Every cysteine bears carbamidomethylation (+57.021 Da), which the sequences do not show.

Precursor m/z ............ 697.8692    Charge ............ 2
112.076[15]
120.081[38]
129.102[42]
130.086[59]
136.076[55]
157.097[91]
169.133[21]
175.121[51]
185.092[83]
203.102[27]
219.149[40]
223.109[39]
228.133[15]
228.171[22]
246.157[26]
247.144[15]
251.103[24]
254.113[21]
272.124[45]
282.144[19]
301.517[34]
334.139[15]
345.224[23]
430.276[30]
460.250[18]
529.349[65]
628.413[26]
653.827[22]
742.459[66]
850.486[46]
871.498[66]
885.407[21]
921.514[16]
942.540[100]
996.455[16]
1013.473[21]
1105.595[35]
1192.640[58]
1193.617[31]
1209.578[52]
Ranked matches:
1) TTSYAENVVALAR (prob. 99%)
Mods: none | Calculated monoisotopic mass: 1393.7201 Da | Precursor mass error: +2.7 ppm | Intensity explained: 53% | Bond coverage: 10 of 12 | Precursor neutral mass: 1393.724 Da | Stretches of unproven order: A10-L11
Peak annotations: 175.121 [y1]; 246.157 [y2]; 430.276 [y4]; 529.349 [y5]; 628.413 [y6]; 742.459 [y7]; 871.498 [y8]; 942.540 [y9]; 1105.595 [y10]; 1192.640 [y11]; 203.102 [b2]; 185.092 [b2-H2O]; 272.124 [b3-H2O]; 223.109 [internal-SY-CO]; 251.103 [internal-SY]; 136.076 [Y immonium]
Probably co-isolated: SPPVQYFDDVAR/2 at m/z 697.34, with 282.144 [b3]; 345.224 [y3]; 460.250 [y4]; 885.407 [y7]; 1013.473 [y8]

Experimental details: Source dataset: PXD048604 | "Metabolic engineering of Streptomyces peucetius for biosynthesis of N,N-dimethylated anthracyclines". Taxonomy: Streptomyces peucetius subsp. caesius. Digest: trypsin. Fragmentation by HCD; spectra measured on Q Exactive HF.